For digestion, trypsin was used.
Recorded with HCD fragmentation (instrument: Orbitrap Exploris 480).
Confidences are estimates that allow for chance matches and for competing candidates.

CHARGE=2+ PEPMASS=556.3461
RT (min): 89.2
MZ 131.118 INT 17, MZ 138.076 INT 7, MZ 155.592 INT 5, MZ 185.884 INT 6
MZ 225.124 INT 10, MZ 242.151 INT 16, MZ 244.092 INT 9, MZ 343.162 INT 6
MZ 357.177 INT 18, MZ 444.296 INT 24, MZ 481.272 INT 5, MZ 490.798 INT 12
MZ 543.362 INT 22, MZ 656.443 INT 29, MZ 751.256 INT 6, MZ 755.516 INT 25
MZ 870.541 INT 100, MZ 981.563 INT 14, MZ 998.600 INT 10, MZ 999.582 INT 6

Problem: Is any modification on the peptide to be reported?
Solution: Nope.

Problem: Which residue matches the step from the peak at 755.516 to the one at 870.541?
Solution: Measured gap 115.025 versus residue mass 115.027: a match to aspartate (D).

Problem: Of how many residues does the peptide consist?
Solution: 10 amino acid residues.

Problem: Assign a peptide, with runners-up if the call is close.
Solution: IQDVLVGLVR
Certainty: 0.99

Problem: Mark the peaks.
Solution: {"444.296": "y4", "543.362": "y5", "656.443": "y6", "755.516": "y7", "870.541": "y8", "998.600": "y9", "242.151": "b2", "357.177": "b3", "490.798": "y9-H2O++", "225.124": "b2-NH3", "244.092": "int. QD", "343.162": "int. QDV"}

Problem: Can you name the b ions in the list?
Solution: b2 and b3.